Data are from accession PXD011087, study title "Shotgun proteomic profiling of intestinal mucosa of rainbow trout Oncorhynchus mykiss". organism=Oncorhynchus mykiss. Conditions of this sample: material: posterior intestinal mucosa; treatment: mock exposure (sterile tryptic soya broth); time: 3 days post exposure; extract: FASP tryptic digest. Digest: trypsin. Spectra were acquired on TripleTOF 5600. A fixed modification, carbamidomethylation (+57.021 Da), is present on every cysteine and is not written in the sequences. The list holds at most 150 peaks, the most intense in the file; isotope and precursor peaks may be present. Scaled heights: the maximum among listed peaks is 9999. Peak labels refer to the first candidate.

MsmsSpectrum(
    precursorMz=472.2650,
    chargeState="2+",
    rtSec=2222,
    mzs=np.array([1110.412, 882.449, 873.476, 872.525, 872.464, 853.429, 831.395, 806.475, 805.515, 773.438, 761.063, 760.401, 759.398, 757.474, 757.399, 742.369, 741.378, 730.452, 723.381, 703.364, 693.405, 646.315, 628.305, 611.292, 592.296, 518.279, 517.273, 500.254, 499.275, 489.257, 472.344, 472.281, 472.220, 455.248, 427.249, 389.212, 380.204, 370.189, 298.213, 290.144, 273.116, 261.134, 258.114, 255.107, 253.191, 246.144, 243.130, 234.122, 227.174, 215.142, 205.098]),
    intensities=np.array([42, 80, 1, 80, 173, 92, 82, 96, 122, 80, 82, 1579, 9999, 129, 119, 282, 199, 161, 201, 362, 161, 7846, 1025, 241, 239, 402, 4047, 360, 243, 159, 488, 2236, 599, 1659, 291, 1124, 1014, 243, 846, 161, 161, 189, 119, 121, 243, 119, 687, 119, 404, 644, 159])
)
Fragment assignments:
LL internal 227.174
y2-NH3 273.116
y2 290.144
b3 298.213
y6²⁺ 380.204
y3 389.212
b4 427.249
y4-NH3 500.254
y4 517.273
y4+i 518.279
y5-H2O 628.305
y5 646.315
y6-H2O 741.378
y6-NH3 742.369
y6 759.398
y6+i 760.401
Peptide call: ALLEQVDR
P(correct): 99%
Not ruled out: none
Mods: none | Error: +2.1 ppm | Backbone bonds with an ion: 5 of 7 | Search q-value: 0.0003 | Measured neutral mass: 942.515 Da | Residues whose order the peaks leave open: A1-L2, D7-R8